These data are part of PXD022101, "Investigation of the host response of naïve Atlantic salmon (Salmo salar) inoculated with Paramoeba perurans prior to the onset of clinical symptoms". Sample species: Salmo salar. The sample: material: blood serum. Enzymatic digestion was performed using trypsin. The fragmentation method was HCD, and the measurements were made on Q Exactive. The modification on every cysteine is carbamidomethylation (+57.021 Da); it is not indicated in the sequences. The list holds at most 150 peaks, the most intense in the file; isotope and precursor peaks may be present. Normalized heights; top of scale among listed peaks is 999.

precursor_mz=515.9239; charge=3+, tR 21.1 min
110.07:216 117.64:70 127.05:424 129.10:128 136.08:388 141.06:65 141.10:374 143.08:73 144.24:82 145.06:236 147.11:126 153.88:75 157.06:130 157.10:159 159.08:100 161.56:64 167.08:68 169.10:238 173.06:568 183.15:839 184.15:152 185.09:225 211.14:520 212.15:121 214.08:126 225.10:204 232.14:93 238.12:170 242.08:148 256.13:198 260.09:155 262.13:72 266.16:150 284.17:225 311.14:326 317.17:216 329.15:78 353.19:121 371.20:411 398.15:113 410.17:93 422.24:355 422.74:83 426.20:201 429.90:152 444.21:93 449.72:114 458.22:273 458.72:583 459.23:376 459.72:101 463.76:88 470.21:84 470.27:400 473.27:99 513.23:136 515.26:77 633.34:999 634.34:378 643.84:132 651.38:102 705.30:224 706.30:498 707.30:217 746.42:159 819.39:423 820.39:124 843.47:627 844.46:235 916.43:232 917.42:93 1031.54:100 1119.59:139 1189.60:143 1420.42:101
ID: GDSPASSTPIYVSHK, firm, 99%
PTMs: none | Monoisotopic mass: 1544.7471 Da | Mass error: +1.8 ppm | Share of listed intensity explained: 61% | Bonds covered: 11 of 14 | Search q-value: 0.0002 | Taxon: Salmo salar | Observed mass: 1544.750 Da
Peak identities: 633.34 is y5; 183.15 is PI-CO internal; 843.47 is y7; 173.06 is b2; 211.14 is PI internal; 371.20 is y3; 470.27 is y4; 136.08 is imm(Y); 634.34 is y5 M+1; 141.10 is PA-CO internal; 422.24 is y7++; 169.10 is PA internal; 145.06 is a2; 284.17 is y2; 185.09 is SP internal; 317.17 is y5++; 110.07 is imm(H); 225.10 is SH internal; 256.13 is SPA internal; 238.12 is SPA-H2O internal; 157.10 is SP-CO internal; 746.42 is y6; 260.09 is b3; 184.15 is PI-CO internal M+1; 266.16 is y2-H2O; 242.08 is b3-H2O; 1189.60 is y11; 643.84 is y12++; 129.10 is y1-H2O; 147.11 is y1; 353.19 is y3-H2O; 212.15 is PI internal M+1; 159.08 is AS internal; 1031.54 is y9; 410.17 is b5-H2O; 444.21 is PASST internal; 463.76 is y8-H2O++; 422.74 is y7++ M+1; 167.08 is SP-H2O internal